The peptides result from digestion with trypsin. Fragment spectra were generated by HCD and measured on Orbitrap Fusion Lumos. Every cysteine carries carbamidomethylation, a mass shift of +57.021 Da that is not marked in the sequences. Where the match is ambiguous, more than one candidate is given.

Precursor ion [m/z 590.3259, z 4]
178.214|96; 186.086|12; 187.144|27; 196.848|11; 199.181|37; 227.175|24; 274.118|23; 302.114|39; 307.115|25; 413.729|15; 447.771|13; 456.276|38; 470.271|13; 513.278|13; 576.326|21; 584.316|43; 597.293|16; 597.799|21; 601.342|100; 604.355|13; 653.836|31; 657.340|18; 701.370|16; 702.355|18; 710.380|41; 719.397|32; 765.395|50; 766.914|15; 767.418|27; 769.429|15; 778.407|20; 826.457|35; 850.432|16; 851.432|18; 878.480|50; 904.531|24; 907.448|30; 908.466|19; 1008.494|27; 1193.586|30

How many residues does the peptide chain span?
Residues: 20.

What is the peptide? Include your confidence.
RIENAK(+114.04)ILIANTGMDTDKIK (prob. 0.99)

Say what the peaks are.
ion	m/z
b_6²⁺	413.73
b_7²⁺	470.27
b_4	513.28
b_5	584.32
y_11²⁺	597.29
y_11²⁺ M+1	597.80
y_5	604.36
y_12²⁺	653.84
y_6-H2O	701.37
y_6-NH3	702.36
y_13²⁺	710.38
y_6	719.40
y_14²⁺	766.91
y_14²⁺ M+1	767.42
b_6	826.46
y_7	850.43
y_7 M+1	851.43
y_8	907.45
y_9	1008.49
y_11	1193.59

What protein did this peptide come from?
T-complex protein 1 subunit beta (CCT2, P78371), residues 231 to 250.